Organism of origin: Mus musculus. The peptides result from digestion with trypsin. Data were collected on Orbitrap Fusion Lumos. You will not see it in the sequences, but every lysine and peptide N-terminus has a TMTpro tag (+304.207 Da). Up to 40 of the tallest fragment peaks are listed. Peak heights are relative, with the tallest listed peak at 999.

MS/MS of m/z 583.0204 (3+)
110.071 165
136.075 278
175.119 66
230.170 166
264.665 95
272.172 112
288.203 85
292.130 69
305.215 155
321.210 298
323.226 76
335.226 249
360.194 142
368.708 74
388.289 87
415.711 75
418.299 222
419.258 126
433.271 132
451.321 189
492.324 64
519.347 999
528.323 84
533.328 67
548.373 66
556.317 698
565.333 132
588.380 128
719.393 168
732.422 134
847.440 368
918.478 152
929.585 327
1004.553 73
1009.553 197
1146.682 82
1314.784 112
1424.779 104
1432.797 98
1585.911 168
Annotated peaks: 175.119: y1, 272.172: y2, 929.585: y5, 1314.784: y9, 433.271: b1, 719.393: b4, 305.215: whole tag
Suggested sequence: QQGTVPQKPR
Estimated probability: 90%
Lower-ranked matches: none in contention
Mods: only the fixed ones | Molecular formula: C64[13C]14H133N19[15N]4O21 | Theoretical neutral mass: 1746.0397 Da | Error: -0.2 ppm | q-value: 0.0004 | Source protein: Polymerase delta-interacting protein 3 (Poldip3, Q8BG81) | Precursor neutral mass: 1746.039 Da